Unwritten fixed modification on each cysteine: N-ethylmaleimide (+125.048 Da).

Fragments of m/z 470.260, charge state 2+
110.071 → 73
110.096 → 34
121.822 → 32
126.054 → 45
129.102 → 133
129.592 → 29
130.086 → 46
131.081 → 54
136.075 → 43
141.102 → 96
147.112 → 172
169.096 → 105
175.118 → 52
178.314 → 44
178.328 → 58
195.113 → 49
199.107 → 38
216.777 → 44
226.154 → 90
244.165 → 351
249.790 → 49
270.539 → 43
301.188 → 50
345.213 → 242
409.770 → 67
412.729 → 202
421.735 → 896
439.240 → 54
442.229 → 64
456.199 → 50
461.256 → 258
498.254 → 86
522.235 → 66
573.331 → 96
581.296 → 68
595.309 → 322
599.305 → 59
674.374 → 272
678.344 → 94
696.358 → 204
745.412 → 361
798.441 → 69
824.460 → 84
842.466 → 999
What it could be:
* PPATIDTPK, almost certain
Calculated mass: 938.5073 Da | Matched intensity: 84% | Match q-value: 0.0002 | Observed mass: 938.505 Da | Residues the ladder does not order: I5-D6
Fragment matches: 842.466 = y8, 421.735 = y8^2, 745.412 = y7, 244.165 = y2, 595.309 = b6, 674.374 = y6, 461.256 = precursor-18^2, 345.213 = y3, 696.358 = b7, 412.729 = y8-18^2, 147.112 = y1, 129.102 = y1-18, 169.096 = int. PA, 573.331 = y5, 141.102 = int. PA-28, 678.344 = b7-18, 226.154 = y2-18, 498.254 = int. PATID, 824.460 = y8-18, 442.229 = y4-18, 599.305 = int. PATIDT, 195.113 = b2, 130.086 = y1-17, 199.107 = int. TP

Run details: Species in the dataset: Yarrowia lipolytica and Rhodotorula toruloides. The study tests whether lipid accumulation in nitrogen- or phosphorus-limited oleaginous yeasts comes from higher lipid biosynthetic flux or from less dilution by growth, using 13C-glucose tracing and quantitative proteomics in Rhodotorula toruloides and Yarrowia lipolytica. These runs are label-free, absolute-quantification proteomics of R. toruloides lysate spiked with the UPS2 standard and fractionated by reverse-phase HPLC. Recorded for this sample: strain: IFO0880; material: cells; method: label-free data-dependent acquisition, Orbitrap Fusion Lumos. Protease used: trypsin. Acquired with HCD fragmentation.